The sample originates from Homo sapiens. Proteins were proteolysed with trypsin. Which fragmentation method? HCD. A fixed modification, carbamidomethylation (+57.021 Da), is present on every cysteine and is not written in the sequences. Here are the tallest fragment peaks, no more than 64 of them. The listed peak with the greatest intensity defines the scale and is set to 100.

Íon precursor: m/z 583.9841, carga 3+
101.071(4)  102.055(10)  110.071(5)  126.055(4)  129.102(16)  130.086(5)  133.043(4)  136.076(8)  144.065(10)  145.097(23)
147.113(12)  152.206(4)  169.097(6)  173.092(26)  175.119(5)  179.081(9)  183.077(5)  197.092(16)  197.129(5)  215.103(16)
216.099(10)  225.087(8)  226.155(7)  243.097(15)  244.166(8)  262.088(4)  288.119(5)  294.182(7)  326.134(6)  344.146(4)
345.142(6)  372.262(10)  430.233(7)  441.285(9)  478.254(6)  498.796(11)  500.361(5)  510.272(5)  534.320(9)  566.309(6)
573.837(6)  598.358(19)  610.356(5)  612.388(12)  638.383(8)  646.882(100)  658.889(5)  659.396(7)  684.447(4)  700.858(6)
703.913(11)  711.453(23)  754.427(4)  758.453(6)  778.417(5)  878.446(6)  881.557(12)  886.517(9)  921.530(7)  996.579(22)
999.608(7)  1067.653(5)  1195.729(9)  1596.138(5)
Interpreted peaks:
101.071 → Q immonium
102.055 → E immonium
129.102 → y1-H2O
130.086 → y1-NH3
144.065 → a1
147.113 → y1
215.103 → a2
225.087 → b2-H2O
243.097 → b2
294.182 → internal PPV
326.134 → b3-H2O
344.146 → b3
372.262 → y3
500.361 → y4
598.358 → y10++
646.882 → y11++
703.913 → y12++
754.427 → y13++
758.453 → y6
First choice: (ac)-EATNPPVIQEEKPKK (very high, 98%)
Molecular formula: C77H128N20O26 | Calculated mass: 1748.9309 Da | Mass error: -0.2 ppm
Looks chimeric with: TADGIVSHLKK/2 at m/z 584.84, with b2 173.092, b3 288.119, b4 345.142, y5 612.388, y6 711.453, y8 881.557